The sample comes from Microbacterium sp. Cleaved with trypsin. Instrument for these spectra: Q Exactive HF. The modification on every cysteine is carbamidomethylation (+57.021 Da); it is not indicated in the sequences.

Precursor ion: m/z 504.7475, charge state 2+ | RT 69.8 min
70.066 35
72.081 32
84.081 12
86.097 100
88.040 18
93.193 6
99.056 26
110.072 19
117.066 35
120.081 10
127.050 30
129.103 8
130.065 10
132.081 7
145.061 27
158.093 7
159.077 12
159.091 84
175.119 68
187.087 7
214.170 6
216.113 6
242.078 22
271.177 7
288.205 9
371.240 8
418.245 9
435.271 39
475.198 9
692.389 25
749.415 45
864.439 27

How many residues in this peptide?
A total of 9 residues.

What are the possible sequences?
GSDGWAFLR
Assignment confidence: 99%

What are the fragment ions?
86.097: imm. L/I
88.040: imm. D
117.066: a2
120.081: imm. F
127.050: b2-H2O
145.061: b2
158.093: y1-NH3
159.091: imm. W
175.119: y1
242.078: b3-H2O
271.177: y2-NH3
288.205: y2
418.245: y3-NH3
435.271: y3
692.389: y5
749.415: y6
864.439: y7

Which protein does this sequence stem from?
Glycosyltransferase (NMQ05_16690, A0ACD4B4W7, Microbacterium maritypicum), residues 167 to 175 (shared; other genes: 3).

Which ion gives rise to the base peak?
The identity of the m/z 86.097 peak is imm. L/I: the immonium ion of leucine or isoleucine.

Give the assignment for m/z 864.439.
m/z 864.439 is labelled y7, which refers to the last 7 residues (DGWAFLR), charge 1+.

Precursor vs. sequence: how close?
Taking 504.7485 as the calculated m/z, the error equals -2.0 ppm.